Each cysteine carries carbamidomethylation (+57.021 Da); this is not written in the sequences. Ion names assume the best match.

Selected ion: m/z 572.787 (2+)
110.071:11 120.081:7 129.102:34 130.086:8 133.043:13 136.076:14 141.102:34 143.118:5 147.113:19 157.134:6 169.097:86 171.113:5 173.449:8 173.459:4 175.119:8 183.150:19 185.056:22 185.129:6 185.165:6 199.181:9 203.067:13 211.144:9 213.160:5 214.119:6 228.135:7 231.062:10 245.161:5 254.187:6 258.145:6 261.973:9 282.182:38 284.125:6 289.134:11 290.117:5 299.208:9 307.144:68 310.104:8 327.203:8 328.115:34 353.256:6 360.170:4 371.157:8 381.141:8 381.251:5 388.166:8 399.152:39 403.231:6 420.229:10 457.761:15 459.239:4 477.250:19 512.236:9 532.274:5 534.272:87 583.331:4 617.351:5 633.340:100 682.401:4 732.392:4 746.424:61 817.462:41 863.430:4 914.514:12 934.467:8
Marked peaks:
129.102 → y1-H2O
130.086 → y1-NH3
133.043 → Imm-C(cam)
141.102 → internal-PA-CO
143.118 → internal-GL-CO
147.113 → y1
157.134 → internal-AI-CO
169.097 → internal-PA
171.113 → internal-GL
185.129 → internal-AI
185.165 → internal-IV-CO
203.067 → a2
213.160 → internal-IV
214.119 → internal-VGG
228.135 → internal-GGL
231.062 → b2
282.182 → internal-PAI
284.125 → internal-DPA
289.134 → y2-H2O
290.117 → y2-NH3
307.144 → y2
310.104 → b3-H2O
327.203 → internal-IVGG
328.115 → b3
371.157 → a4
381.141 → b4-H2O
381.251 → internal-PAIV
388.166 → internal-GGLC
399.152 → b4
420.229 → y3
457.761 → y9++
459.239 → y4-H2O
477.250 → y4
512.236 → b5
534.272 → y5
633.340 → y6
746.424 → y7
817.462 → y8
914.514 → y9
Call: DDPAIVGGLCK
Estimated confidence: 99%
Elemental formula: C48H81N13O17S; Monoisotopic mass: 1143.5594 Da; Cleavages seen: 9 of 10; Organism: Fusobacterium nucleatum; Precursor neutral mass: 1143.559 Da

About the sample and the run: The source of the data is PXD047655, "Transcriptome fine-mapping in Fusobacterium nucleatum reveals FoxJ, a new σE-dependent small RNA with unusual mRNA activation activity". Derived from Fusobacterium nucleatum subsp. nucleatum ATCC 23726. Sample details: strain: ATCC 23726; material: cells; genome: NZ_CP028109.1. Digestion was done with trypsin. The peptide ions were fragmented by HCD; the mass spectrometer was Orbitrap Fusion.